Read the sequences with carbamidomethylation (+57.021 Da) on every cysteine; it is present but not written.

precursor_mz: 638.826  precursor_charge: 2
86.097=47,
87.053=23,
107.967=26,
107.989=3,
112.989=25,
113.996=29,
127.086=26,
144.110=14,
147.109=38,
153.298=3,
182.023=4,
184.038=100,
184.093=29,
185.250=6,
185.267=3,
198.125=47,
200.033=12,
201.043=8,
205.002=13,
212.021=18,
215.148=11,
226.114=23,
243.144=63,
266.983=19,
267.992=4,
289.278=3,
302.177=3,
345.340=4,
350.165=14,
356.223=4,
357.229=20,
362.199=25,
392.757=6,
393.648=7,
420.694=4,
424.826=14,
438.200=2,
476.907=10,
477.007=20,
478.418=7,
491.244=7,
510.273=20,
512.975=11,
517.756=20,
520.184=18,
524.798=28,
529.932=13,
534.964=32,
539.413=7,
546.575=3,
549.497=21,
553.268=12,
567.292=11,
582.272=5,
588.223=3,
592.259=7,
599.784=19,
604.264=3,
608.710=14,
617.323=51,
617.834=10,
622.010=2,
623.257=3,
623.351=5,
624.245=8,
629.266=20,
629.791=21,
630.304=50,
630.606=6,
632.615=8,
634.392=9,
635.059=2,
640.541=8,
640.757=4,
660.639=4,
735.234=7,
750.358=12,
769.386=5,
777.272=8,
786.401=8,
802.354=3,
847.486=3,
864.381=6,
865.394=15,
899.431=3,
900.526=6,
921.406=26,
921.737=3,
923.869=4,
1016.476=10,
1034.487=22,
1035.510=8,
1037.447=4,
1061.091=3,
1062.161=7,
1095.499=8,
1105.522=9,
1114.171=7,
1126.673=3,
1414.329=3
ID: K(+43.01)AIGNQMEQSK, highly likely
Modified residues: carbamylation on K1
Chemical formula: C51H89N17O19S
Theoretical neutral mass: 1275.6241 Da
Backbone bonds with an ion: 7 of 10
Protein: 2-oxo acid dehydrogenase subunit E2 (pdhC, I3R8Q8)
Location: 281-291
Species: Haloferax mediterranei
Neutral mass: 1275.637 Da
Residues the ladder does not order: Q6-M7, Q9-K11
Peak annotations:
362.199	y_3+
491.244	y_4+
750.358	y_6+
864.381	y_7+
921.406	y_8+
1034.487	y_9+
517.756	y_9++
1105.522	y_10+
553.268	y_10++
243.144	b_2+
356.223	b_3+
786.401	b_7+
1016.476	y_9-H2O+
510.273	b_5-NH3+
215.148	a_2+
630.304	precursor-NH3++
86.097	imm L/I

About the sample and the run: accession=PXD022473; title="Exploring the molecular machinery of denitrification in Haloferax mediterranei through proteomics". Source species: Haloferax mediterranei ATCC 33500. Recorded for this sample: strain: R-4 (ATCC 33500); material: membrane fraction (detergent micelles); genotype: wild type; treatment: anaerobic with 50 mM nitrate (denitrifying); time: 6 days anaerobic incubation; medium: 20% salt water with 0.5% yeast extract; extract: Triton X-100 solubilised membrane proteins; method: reversed-phase peptide LC, positive ESI QTOF, Auto MS/MS. The proteins had been digested by trypsin. Which fragmentation method? CID.